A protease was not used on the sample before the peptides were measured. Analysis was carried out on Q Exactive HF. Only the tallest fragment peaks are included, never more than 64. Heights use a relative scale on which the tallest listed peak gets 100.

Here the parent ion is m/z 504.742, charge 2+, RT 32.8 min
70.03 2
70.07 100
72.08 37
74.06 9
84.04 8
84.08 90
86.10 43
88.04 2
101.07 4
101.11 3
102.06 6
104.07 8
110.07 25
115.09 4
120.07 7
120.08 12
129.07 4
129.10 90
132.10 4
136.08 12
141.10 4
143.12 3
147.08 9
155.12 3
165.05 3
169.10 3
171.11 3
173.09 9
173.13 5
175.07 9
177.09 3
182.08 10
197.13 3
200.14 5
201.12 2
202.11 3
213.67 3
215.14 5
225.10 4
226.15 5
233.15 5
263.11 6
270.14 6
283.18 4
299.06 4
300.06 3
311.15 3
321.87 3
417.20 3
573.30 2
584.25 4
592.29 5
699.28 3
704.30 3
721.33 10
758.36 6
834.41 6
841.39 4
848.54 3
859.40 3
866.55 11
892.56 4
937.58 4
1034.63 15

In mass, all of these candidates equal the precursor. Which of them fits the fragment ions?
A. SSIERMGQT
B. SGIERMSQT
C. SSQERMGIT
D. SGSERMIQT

SSIERMGQT, labeled A. Tally of matched b and y ions: 7 for A, 1 for B, 4 for C and 1 for D.

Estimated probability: 0.99
Fragment annotation: 120.07: y1; 592.29: y5; 721.33: y6; 834.41: y7; 175.07: b2; 417.20: b4; 573.30: b5; 102.06: y1-H2O; 704.30: y6-NH3; 270.14: b3-H2O; 147.08: a2; 74.06: immonium T; 84.04: immonium E-H2O; 86.10: immonium L/I; 101.07: immonium Q